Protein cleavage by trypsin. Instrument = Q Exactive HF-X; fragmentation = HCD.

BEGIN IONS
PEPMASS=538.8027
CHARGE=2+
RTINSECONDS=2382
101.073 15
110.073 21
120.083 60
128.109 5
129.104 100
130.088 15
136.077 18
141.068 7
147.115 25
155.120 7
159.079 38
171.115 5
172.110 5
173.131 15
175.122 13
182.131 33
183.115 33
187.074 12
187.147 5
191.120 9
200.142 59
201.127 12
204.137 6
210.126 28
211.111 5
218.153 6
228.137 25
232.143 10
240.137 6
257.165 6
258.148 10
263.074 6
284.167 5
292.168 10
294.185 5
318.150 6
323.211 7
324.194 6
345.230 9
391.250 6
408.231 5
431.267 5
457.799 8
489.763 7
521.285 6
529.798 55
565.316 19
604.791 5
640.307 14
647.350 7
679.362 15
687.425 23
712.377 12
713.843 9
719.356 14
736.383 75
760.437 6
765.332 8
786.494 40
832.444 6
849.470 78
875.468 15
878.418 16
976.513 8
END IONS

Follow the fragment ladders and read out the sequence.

The neutral mass is 1075.591 Da for the 2+ precursor at m/z 538.8027.

y series read C-terminus first; origin at water plus a proton (19.018):
y1 175.122: +156.104 = R
y2 232.143: +57.021 = G
y3 345.230: +113.087 = L/I
y5 565.316: +220.086 = perhaps G + Y (order unknown)
y6 679.362: +114.046 = N
y7 736.383: +57.021 = G
y8 849.470: +113.087 = L/I
From the last y ion to the intact peptide (MH+): 227.13 = perhaps A + R, or L/I + N, or Q + V (order unknown)

These steps get as far as [227.13]LGN[220.086]LGR, leaving the gaps open. L is written for L/I.

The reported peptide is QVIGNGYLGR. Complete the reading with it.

The gap of 227.13 is QV, calculated 227.127.
The gap of 220.086 is GY, calculated 220.085.
Peptide mass: 1075.577 Da (calculated).

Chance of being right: 99%
Fragment matches: 101.07 (a1), 136.08 (imm. Y), 171.12 (internal-IG), 175.12 (y1), 200.14 (a2), 210.13 (b2-H2O), 211.11 (b2-NH3), 228.14 (b2), 232.14 (y2), 323.21 (b3-H2O), 324.19 (b3-NH3), 345.23 (y3), 529.80 (p-H2O++), 565.32 (y5), 679.36 (y6), 719.36 (y7-NH3), 736.38 (y7), 832.44 (y8-NH3), 849.47 (y8)